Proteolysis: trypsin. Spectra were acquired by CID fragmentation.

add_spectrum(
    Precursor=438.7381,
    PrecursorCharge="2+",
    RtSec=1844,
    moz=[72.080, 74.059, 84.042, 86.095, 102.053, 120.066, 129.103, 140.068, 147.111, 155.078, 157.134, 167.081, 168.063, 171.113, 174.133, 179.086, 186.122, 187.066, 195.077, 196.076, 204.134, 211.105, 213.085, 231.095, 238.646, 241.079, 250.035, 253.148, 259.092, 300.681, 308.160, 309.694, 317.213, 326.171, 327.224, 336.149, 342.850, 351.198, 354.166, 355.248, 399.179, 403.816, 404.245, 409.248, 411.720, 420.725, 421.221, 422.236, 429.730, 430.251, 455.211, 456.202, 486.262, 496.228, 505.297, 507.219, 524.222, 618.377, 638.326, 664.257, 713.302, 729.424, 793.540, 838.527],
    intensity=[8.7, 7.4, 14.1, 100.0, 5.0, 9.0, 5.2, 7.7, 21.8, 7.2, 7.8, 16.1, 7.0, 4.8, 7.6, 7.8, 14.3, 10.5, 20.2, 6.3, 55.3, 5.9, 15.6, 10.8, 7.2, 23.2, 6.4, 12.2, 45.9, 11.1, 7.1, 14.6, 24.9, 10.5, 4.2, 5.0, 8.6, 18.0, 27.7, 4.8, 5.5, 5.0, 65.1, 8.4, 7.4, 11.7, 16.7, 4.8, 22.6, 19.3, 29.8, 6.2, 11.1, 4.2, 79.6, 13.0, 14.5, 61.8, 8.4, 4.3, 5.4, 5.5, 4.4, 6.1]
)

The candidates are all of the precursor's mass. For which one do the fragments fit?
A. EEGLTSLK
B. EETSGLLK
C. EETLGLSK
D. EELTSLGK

Final answer: D, EELTSLGK.

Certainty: firm
Marked peaks:
immonium T 74.059
immonium L/I 86.095
a1 102.053
y1-H2O 129.103
y1 147.111
int. LG 171.113
y2-H2O 186.122
y2 204.134
a2 231.095
b2-H2O 241.079
y5 2+ 253.148
b2 259.092
y6 2+ 309.694
y3 317.213
b3-H2O 354.166
y4 404.245
prec-H2O 2+ 429.730
b4-H2O 455.211
y5 505.297
y6 618.377
y7-H2O 729.424